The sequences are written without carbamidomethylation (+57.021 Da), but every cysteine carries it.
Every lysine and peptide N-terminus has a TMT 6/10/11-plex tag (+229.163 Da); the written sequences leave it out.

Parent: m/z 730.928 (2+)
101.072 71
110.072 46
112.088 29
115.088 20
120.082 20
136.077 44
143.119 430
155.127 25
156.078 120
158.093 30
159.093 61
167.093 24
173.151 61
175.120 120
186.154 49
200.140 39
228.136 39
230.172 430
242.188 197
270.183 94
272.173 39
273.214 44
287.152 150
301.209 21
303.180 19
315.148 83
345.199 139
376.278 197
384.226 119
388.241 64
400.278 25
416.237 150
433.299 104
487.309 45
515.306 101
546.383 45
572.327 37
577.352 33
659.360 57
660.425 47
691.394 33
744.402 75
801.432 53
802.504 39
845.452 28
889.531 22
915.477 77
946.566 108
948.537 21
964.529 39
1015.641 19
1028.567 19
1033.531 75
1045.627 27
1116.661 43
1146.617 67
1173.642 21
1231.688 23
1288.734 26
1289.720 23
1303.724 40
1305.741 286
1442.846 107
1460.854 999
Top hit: DAVGSAANLGK
Reliability: very high
Close rivals: none in contention
Molecular formula: C57[13C]8H111N15[15N]2O20 | Share of listed intensity explained: 50% | Organism: Cupriavidus necator | Observed mass: 1459.841 Da
Labelled peaks: 228.136: AVG internal, 230.172: tag ion, 345.199: b1, 376.278: y1, 388.241: a2, 416.237: b2, 433.299: y2, 487.309: a3, 515.306: b3, 546.383: y3, 572.327: b4, 659.360: b5, 660.425: y4, 801.432: b7, 802.504: y6, 889.531: y7, 915.477: b8, 946.566: y8, 1028.567: b9, 1045.627: y9, 1116.661: y10, 1460.854: p

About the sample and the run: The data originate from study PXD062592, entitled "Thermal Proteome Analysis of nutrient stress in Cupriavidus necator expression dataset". This one is from Cupriavidus necator H16. Recorded for this sample: strain: H16; material: cells. Peptides were produced with trypsin as the protease. The instrument in this experiment was Q Exactive. Charge deconvolution was applied to those fragments whose charge was readable.